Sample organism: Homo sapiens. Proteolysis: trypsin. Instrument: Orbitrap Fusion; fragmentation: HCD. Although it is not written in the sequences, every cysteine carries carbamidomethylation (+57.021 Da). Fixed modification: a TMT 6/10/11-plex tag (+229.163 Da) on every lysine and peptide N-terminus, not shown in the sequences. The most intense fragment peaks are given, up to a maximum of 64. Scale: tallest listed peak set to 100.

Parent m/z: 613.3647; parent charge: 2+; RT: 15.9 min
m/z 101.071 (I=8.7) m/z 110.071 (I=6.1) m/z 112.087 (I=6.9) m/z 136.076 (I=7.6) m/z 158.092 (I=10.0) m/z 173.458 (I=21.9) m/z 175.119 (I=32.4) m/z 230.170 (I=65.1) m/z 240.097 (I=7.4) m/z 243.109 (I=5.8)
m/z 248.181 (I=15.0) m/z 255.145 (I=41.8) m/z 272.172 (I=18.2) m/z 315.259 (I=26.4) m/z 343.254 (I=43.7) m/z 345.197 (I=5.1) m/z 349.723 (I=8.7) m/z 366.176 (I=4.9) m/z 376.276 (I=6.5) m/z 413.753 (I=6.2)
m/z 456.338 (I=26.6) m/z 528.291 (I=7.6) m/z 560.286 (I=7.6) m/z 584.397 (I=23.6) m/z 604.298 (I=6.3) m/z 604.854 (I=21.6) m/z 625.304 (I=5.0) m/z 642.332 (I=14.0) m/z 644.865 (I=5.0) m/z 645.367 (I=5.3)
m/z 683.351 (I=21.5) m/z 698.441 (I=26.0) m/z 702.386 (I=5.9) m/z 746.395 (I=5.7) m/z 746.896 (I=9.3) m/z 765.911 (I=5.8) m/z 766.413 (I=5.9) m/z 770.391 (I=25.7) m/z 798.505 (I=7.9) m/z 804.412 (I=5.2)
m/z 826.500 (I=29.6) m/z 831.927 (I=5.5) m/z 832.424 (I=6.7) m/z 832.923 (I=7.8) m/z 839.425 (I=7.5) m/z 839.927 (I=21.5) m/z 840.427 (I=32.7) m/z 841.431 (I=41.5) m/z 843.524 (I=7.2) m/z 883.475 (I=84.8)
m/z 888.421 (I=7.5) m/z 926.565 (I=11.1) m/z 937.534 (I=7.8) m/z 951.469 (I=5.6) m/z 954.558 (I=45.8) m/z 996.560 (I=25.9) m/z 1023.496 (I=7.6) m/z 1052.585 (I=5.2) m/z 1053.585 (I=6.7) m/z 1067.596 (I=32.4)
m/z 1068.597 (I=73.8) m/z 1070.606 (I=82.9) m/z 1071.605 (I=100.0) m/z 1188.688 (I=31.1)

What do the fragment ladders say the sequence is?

Since the precursor at m/z 613.3647 has charge 2+, its neutral mass is 1224.715 Da.

y ladder, read from the C-terminal end, beginning with water plus a proton (19.018):
y1 175.119: +156.101 = R
y2 272.172: +97.053 = P
y4 528.291: +256.119 = maybe Q + Q
y5 642.332: +114.041 = N
y6 770.391: +128.059 = Q
y7 883.475: +113.084 = L/I
From the last y ion to the intact peptide (MH+): 342.25 = L/I with the terminal +229.16

b series (read from the N-terminus; start 1.007, a proton):
b1 343.254: +342.247 = L/I with the terminal +229.16
b2 456.338: +113.084 = L/I
b3 584.397: +128.059 = Q
b4 698.441: +114.044 = N
b5 826.500: +128.059 = Q
b6 954.558: +128.058 = Q
Mass difference, last b ion to MH+ minus H2O: 253.15 = possibly P + R (order not shown)

Calculated mass 1224.714 Da; matched peptide ILQNQQPR. The mass differences alone cannot distinguish L from I.

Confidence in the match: near certain
Assigned peaks:
- y7, 883.48
- whole tag, 230.17
- b6, 954.56
- b1, 343.25
- y2-NH3, 255.15
- y1, 175.12
- b5, 826.50
- b2, 456.34
- a1, 315.26
- b4, 698.44
- y6, 770.39
- b3, 584.40
- p-NH3²⁺, 604.85
- y2, 272.17
- y5, 642.33
- a6, 926.57
- y1-NH3, 158.09
- immonium Q, 101.07
- a5, 798.51
- b6-NH3, 937.53
- y4, 528.29
- immonium R-NH3, 112.09
- y5-NH3, 625.30